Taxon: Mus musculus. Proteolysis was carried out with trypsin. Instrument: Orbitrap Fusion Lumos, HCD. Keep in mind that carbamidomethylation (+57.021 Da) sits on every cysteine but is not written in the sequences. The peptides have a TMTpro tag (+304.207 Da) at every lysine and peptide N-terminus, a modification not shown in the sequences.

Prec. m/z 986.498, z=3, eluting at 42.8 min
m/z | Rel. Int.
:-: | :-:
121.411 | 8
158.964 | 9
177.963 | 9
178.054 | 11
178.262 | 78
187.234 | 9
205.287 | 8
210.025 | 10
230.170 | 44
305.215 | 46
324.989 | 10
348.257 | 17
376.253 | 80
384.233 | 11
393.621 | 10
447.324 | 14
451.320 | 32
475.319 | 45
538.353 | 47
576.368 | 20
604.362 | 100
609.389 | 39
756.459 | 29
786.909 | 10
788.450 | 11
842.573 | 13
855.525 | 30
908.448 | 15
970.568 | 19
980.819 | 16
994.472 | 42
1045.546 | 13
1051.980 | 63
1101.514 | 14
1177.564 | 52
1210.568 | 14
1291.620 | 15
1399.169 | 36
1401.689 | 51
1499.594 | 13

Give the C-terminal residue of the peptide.
The residue is lysine (K).

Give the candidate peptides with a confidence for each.
AVEPSQENGAREENGDDVFASK, 99%

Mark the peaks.
305.215 -> whole tag, 348.257 -> a1, 376.253 -> b1, 447.324 -> a2, 451.320 -> y1, 475.319 -> b2, 538.353 -> y2, 576.368 -> a3, 604.362 -> b3, 609.389 -> y3, 756.459 -> y4, 786.909 -> b12(2+), 788.450 -> b5, 855.525 -> y5, 908.448 -> b14(2+), 970.568 -> y6, 980.819 -> prec-NH3(3+), 994.472 -> b16(2+), 1045.546 -> b7, 1051.980 -> b17(2+), 1101.514 -> b18(2+), 1177.564 -> y19(2+), 1210.568 -> b20(2+), 1291.620 -> y21(2+)

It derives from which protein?
CapZ-interacting protein (Rcsd1, Q3UZA1), residues 189 to 210.

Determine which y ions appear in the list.
y1, y2, y3, y4, y5, y6, y19 and y21.

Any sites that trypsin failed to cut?
The peptide has 1, after R11.

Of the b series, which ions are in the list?
b1, b2, b3, b5, b7, b12, b14, b16, b17, b18 and b20.